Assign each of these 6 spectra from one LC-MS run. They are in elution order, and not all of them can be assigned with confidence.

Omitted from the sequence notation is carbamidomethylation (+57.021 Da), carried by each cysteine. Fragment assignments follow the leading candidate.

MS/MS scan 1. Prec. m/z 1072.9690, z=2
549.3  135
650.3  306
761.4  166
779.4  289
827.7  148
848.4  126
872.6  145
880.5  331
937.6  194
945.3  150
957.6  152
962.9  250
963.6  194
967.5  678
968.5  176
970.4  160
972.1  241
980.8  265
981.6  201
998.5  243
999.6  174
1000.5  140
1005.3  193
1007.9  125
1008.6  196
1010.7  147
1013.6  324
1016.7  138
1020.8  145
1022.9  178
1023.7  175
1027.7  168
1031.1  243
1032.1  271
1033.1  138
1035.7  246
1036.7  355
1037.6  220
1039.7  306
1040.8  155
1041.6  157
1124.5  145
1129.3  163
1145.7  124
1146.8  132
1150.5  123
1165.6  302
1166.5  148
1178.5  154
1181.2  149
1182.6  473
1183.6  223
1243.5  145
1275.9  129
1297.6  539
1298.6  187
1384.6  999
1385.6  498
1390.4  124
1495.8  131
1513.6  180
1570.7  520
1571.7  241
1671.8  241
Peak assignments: 1384.6 y13, 967.5 y9, 1297.6 y12, 1570.7 y15, 1385.6 y13 M+1, 1182.6 y11, 880.5 y8, 650.3 y6, 779.4 y7, 1571.7 y15 M+1, 1671.8 y16, 1183.6 y11 M+1, 937.6 y18^2, 1298.6 y12 M+1, 1513.6 y14, 968.5 y9 M+1, 761.4 b8, 1178.5 b12, 945.3 b10-H2O, 549.3 y5, 848.4 b9, 1150.5 a12
Putative peptide: LASSDTGESDQSSTETDSTVK
Confidence: very strong
Theoretical neutral mass: 2143.9241 Da
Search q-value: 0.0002
From protein: Tetratricopeptide repeat protein 28 (TTC28, Q96AY4)
Measured neutral mass: 2143.923 Da

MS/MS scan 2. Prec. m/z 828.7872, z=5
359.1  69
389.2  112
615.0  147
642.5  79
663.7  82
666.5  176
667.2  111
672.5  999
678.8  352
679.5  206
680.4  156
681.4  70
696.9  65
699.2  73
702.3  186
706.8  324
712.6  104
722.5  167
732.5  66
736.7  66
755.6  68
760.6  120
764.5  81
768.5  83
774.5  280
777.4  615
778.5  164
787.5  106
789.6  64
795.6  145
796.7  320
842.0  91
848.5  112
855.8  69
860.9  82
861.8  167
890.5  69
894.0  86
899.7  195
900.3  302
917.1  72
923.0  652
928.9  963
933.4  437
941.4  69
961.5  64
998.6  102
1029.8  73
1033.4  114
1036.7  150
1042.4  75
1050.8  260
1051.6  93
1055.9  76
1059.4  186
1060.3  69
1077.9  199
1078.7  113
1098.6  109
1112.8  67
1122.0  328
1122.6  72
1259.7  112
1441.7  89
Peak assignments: 672.5 b11^2, 928.9 b25^3, 777.4 y7, 933.4 y27^3, 678.8 y13^2, 1122.0 b31^3, 702.3 b6, 722.5 y14^2, 861.8 b23^3, 778.5 y7 M+1, 1036.7 b28^3, 615.0 b10^2, 760.6 b20^3, 1033.4 y10, 1259.7 y12, 389.2 y7^2, 848.5 y8, 1098.6 b30^3, 359.1 y3, 789.6 b21^3
Putative peptide: DREDADIQREDPQARPLEGSSSEDSPPEGQAPPSHSPR
Confidence: strong
Theoretical neutral mass: 4138.8812 Da
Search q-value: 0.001
From protein: General transcription factor 3C polypeptide 1 (GTF3C1, Q12789)
Measured neutral mass: 4138.900 Da

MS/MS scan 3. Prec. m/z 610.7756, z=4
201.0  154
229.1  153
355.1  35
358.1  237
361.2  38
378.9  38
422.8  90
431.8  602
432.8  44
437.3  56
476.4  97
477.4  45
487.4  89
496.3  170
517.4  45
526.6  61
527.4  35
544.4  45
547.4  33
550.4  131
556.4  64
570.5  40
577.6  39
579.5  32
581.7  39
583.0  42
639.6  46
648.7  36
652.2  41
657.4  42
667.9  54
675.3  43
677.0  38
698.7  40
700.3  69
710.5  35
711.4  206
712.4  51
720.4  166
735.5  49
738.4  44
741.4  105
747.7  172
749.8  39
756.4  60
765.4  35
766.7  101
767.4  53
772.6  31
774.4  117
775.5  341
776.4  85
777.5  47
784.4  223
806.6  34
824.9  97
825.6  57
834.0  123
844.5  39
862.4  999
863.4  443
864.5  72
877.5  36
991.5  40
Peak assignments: 358.1 b3, 201.0 a2, 229.1 b2, 767.4 y15^2
Putative peptide: DLEPDYSSYMTSSTSSIGGISSR
Confidence: strong
Theoretical neutral mass: 2439.0748 Da
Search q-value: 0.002
From protein: Protein piccolo (PCLO, Q9Y6V0)
Measured neutral mass: 2439.073 Da

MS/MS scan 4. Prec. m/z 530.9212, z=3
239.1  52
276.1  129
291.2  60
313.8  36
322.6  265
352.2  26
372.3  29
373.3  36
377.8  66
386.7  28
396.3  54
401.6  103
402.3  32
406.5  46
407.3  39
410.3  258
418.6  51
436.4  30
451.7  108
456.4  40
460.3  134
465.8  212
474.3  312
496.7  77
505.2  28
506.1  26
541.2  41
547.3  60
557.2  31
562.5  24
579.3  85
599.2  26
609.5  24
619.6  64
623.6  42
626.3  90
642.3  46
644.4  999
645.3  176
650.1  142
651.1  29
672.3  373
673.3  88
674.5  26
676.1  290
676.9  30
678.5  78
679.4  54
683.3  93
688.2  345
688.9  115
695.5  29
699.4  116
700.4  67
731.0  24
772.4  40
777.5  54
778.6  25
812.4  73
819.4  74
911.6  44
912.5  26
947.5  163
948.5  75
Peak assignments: 644.4 y6, 672.3 b6, 474.3 b8^2, 322.6 y6^2, 410.3 b7^2, 645.3 y6 M+1, 947.5 b8, 460.3 y4, 276.1 y2, 683.3 y12-NH3^2 or y12-H2O^2, 626.3 y6-H2O, 673.3 b6 M+1, 948.5 b8 M+1, 819.4 b7, 547.3 y5, 541.2 b5, 772.4 y7, 373.3 y3, 386.7 y7^2
Putative peptide: AHFNAMFQPSSPTR
Confidence: very strong
Theoretical neutral mass: 1589.7409 Da
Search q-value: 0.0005
From protein: General transcription factor 3C polypeptide 2 (GTF3C2, Q8WUA4)
Measured neutral mass: 1589.742 Da

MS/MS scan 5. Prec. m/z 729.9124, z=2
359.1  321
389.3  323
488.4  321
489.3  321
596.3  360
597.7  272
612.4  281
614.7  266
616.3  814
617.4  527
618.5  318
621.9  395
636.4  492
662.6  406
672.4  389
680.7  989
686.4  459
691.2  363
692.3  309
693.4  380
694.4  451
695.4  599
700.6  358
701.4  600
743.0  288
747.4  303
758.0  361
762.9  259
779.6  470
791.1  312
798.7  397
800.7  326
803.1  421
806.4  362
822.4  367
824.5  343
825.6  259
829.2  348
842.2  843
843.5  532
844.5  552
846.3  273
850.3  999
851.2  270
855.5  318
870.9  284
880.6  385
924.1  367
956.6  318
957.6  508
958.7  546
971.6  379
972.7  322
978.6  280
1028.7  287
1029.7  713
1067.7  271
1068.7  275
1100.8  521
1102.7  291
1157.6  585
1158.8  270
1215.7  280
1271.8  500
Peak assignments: 616.3 y5, 843.5 b7, 971.6 b8, 389.3 b3, 488.4 y4
Putative peptide: M[Oxidation]IQHAVFKELVK
Confidence: weak
Competing matches: NMLQFNLQILPK (very weak)
Measured neutral mass: 1457.810 Da

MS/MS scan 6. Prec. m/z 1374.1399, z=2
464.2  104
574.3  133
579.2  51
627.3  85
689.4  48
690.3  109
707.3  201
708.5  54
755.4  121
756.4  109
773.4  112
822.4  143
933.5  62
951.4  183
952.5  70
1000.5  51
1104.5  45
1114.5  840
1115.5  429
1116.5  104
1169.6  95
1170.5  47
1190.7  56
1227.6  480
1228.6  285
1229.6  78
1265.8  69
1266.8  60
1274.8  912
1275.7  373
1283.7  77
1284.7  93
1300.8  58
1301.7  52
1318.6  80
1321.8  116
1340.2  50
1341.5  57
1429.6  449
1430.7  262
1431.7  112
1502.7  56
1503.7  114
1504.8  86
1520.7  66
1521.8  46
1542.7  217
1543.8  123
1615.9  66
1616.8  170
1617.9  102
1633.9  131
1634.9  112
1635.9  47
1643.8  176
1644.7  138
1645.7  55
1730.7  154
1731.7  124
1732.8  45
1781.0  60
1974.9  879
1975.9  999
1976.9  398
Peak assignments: 1975.9 y17 M+1, 1274.8 y22^2, 1974.9 y17, 1114.5 y9, 1227.6 y10, 1429.6 y12, 1115.5 y9 M+1, 1228.6 y10 M+1, 1430.7 y12 M+1, 1542.7 y13, 707.3 y6, 951.4 y8, 1643.8 y14, 1616.8 b15-NH3, 1730.7 y15, 822.4 y7, 1644.7 y14 M+1, 1633.9 b15, 1731.7 y15 M+1, 1543.8 y13 M+1, 755.4 b7-H2O, 1503.7 b14-NH3, 1634.9 b15 M+1, 773.4 b7, 690.3 y6-NH3, 464.2 b5-NH3, 1617.9 b15-NH3 M+1, 1169.6 y20^2, 1504.8 b14-NH3 M+1, 627.3 b6-NH3, 1318.6 b12, 952.5 y8 M+1, 1265.8 y22-H2O^2, 1615.9 b15-H2O, 1520.7 b14, 1300.8 b12-H2O, 1341.5 y11-NH3, 1502.7 b14-H2O, 708.5 y6 M+1, 579.2 y5, 1000.5 b9-NH3, 689.4 y6-H2O, 1521.8 b14 M+1, 1104.5 b10
Putative peptide: QAPLAYEPFSTLAMIYEDQGDMEK
Confidence: very strong
Theoretical neutral mass: 2746.2506 Da
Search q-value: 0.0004
From protein: General transcription factor 3C polypeptide 3 (GTF3C3, Q9Y5Q9)
Measured neutral mass: 2746.265 Da

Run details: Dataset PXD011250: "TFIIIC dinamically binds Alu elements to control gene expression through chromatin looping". Organism: Homo sapiens. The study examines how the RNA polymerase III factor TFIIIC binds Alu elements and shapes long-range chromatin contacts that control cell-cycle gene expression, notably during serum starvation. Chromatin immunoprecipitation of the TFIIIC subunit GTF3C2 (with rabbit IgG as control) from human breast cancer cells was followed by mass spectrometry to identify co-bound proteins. Formaldehyde cross-linked cells, sonicated chromatin, immunoprecipitation with anti-GTF3C2 or IgG on protein A beads, on-bead LysC/trypsin digestion, C18 desalting; nano-LC C18 60-min gradient, LTQ Orbitrap Velos Pro, positive DDA, CID top10. Sample conditions: extract: chromatin immunoprecipitation, on-bead tryptic digest. Protease for the digest: trypsin. For these measurements the instrument was LTQ Orbitrap Velos and fragmentation was done by CID. Fragment masses are of low resolution, good to about 0.5 m/z.